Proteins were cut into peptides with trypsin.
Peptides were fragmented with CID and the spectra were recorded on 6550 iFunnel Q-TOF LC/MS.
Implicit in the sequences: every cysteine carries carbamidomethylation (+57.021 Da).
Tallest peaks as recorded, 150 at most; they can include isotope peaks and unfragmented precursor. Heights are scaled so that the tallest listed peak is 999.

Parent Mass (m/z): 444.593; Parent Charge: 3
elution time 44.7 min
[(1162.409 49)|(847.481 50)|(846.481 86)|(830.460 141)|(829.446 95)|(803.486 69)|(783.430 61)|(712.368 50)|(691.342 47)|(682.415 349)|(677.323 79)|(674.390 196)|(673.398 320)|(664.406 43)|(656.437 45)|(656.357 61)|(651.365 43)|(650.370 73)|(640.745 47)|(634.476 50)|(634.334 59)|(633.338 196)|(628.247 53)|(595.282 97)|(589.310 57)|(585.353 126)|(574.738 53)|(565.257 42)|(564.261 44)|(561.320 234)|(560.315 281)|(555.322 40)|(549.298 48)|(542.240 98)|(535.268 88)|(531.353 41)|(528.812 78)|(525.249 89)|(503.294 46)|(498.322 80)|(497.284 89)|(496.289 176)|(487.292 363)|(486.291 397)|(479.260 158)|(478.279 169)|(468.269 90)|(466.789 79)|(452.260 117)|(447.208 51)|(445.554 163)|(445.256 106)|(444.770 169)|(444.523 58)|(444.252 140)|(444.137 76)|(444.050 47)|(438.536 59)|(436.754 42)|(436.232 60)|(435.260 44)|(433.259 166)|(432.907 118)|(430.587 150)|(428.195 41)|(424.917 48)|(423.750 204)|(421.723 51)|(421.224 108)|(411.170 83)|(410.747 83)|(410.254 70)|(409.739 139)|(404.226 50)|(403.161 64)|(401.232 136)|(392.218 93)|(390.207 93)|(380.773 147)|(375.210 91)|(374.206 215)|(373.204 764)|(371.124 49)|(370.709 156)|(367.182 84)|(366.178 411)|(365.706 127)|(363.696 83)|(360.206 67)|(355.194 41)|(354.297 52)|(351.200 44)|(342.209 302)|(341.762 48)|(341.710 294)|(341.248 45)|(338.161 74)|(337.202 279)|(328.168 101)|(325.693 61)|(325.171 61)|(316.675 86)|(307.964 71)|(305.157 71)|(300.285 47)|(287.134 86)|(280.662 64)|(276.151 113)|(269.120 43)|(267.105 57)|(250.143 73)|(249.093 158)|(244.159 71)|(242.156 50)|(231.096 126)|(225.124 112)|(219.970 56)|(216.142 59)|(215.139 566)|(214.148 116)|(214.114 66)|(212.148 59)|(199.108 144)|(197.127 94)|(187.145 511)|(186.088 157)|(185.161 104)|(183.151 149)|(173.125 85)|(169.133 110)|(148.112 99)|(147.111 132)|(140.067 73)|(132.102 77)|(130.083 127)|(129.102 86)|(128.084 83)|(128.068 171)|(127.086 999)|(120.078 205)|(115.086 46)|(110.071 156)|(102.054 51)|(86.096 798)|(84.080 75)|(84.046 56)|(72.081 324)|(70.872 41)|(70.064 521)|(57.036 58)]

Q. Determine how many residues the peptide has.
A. A total of 11 residues.

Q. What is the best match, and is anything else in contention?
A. EHVIK[Carbamyl]PVIPEK
Assignment confidence: 0.90
Runners-up: none close

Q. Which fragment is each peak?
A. 86.096 [immonium L/I], 373.204 [y3], 70.064 [immonium P], 366.178 [b3], 486.291 [y4], 682.415 [y6], 72.081 [immonium V], 341.710 [y6²⁺], 374.206 [y3 M+1], 423.750 [b7²⁺], 633.338 [b5-NH3], 249.093 [b2-H2O], 479.260 [b4], 110.071 [immonium H], 147.111 [y1], 585.353 [y5], 276.151 [y2], 829.446 [b7-NH3], 375.210 [y3 M+2], 846.481 [b7], 129.102 [y1-H2O], 316.675 [b5-H2O²⁺], 367.182 [b3 M+1], 528.812 [b9²⁺], 84.080 [immonium K-NH3], 650.370 [b5], 267.105 [b2], 84.046 [immonium E-H2O], 102.054 [a1], 847.481 [b7 M+1], 664.406 [y6-H2O], 355.194 [y3-H2O]